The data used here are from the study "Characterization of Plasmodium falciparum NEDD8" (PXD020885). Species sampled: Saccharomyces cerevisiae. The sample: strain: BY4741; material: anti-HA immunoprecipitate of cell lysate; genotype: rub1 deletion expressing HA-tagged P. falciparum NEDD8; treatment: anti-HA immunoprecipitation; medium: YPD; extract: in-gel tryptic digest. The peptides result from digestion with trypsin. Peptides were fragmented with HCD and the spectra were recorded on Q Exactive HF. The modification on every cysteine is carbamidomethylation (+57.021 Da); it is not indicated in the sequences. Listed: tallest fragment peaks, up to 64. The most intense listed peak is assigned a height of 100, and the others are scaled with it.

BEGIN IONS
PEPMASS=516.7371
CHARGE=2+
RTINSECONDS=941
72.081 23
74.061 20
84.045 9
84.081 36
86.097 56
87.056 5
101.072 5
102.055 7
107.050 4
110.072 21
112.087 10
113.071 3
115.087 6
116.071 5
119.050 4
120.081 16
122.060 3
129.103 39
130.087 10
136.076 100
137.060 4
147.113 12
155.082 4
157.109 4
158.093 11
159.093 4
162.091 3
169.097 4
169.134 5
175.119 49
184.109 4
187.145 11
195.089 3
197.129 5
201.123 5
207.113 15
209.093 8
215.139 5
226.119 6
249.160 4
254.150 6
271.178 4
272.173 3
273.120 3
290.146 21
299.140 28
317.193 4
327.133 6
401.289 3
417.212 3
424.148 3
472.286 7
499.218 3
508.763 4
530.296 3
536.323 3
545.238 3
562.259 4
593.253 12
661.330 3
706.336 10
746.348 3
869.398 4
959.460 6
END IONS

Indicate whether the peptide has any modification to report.
No, there is none to report.

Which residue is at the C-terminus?
Arginine, i.e. R.

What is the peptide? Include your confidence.
YYITSDDR, 99%

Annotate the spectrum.
136.08 = Imm-Y; 86.10 = Imm-L/I; 175.12 = y1; 299.14 = a2; 290.15 = y2; 74.06 = Imm-T; 593.25 = y5; 158.09 = y1-NH3; 187.15 = int IT-CO; 112.09 = Imm-R-NH3; 706.34 = y6; 327.13 = b2; 197.13 = int IT-H2O; 215.14 = int IT; 869.40 = y7; 157.11 = y1-H2O; 273.12 = y2-NH3

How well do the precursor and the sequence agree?
A theoretical m/z of 516.7353 puts the error at +3.5 ppm.

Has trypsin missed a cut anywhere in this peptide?
No site was missed.

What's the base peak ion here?
The peak at m/z 136.076 is assigned to Imm-Y, which represents the immonium ion of tyrosine.

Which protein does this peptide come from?
Glutamate synthase [NADH] (GLT1, Q12680), residues 414 to 421.